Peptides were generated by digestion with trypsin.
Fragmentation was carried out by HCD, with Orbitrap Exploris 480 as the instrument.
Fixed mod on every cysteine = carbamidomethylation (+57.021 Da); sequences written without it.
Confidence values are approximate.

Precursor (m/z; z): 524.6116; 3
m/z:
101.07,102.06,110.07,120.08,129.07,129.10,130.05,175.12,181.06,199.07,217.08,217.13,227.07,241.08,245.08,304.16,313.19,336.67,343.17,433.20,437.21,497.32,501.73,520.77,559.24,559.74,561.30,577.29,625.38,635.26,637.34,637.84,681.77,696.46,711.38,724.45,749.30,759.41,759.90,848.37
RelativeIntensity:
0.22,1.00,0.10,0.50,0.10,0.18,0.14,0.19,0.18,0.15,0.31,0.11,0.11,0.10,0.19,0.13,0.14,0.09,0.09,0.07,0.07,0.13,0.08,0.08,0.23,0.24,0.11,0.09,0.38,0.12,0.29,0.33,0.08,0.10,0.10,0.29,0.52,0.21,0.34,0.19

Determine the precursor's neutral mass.
1570.813 Da, which is the difference m/z − 1.00728 multiplied by 3.

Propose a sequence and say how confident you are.
GRALVQVVNCNGER
Est. probability: 99%

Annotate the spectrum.
imm. Q 101.07 | imm. E 102.06 | y(1)+ 175.12 | y(2)+ 304.16 | b(6)++ 313.19 | y(3)-H2O+ 343.17 | b(5)+ 497.32 | b(6)+ 625.38 | y(5)+ 635.26 | b(7)+ 724.45 | y(6)+ 749.30 | y(7)+ 848.37